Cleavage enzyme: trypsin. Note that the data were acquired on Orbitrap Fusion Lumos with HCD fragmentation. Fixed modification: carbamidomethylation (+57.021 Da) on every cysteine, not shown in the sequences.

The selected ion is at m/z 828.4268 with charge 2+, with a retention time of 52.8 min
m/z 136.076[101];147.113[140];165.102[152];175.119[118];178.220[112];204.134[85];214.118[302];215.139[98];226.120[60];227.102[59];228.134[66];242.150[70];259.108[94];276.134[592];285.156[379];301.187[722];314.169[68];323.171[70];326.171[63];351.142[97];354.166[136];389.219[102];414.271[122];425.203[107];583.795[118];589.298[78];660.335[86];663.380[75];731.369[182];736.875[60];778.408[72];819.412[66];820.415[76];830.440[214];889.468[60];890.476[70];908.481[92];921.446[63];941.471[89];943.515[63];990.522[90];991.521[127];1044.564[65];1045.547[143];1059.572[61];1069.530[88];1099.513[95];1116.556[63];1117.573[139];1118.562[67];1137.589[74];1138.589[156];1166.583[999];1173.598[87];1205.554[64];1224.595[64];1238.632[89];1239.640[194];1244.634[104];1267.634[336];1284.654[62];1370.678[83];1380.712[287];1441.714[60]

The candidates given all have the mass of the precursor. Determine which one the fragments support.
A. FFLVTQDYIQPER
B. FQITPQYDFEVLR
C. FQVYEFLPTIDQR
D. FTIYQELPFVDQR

Answer: B
A count of matched b and y ions gives 1 for A, 11 for B, 5 for C and 2 for D.

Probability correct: 99%
Explained peaks: {"1166.583": "y(9)", "276.134": "b(2)", "1267.634": "y(10)", "1380.712": "y(11)", "175.119": "y(1)", "583.795": "y(9) 2+", "389.219": "b(3)", "136.076": "immonium Y", "259.108": "b(2)-NH3", "941.471": "y(7)", "1069.530": "y(8)", "663.380": "y(5)", "778.408": "y(6)", "819.412": "parent-H2O 2+"}